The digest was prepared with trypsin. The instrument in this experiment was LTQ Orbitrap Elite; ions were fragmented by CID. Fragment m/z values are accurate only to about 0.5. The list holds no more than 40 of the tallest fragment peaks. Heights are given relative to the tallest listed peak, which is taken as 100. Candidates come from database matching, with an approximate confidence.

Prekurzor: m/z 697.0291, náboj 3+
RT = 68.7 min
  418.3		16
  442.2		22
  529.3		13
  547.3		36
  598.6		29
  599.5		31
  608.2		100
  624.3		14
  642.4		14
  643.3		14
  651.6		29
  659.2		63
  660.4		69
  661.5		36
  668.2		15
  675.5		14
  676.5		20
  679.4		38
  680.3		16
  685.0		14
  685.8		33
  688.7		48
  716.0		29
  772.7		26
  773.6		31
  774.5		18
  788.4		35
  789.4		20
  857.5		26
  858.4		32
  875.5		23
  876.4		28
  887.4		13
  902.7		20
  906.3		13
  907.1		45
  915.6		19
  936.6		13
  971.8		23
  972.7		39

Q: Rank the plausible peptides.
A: APVYDELSPSQELLETGIK, very high

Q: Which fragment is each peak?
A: y_11++ (608.2), y_6 (660.4), b_12++ (659.2), y_5 (547.3), y_6 iso1 (661.5), b_7 (788.4), y_7 (773.6), y_12++ (651.6), b_8-H2O (857.5), y_14++ (772.7), b_8 (875.5), b_7 iso1 (789.4), y_8 or y_16-H2O++ (902.7), b_17++ (915.6), y_7 iso1 (774.5), y_4 (418.3), b_6 (675.5), y_6-H2O or y_12-H2O++ (642.4), y_5-H2O or b_5-NH3 (529.3), b_16++ (887.4)

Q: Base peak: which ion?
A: The ion observed at m/z 608.2 is y_11++. It represents the last 11 residues (PSQELLETGIK), charge 2+.

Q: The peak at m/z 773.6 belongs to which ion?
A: m/z 773.6 is y_7: the last 7 residues (LLETGIK), charge 1+.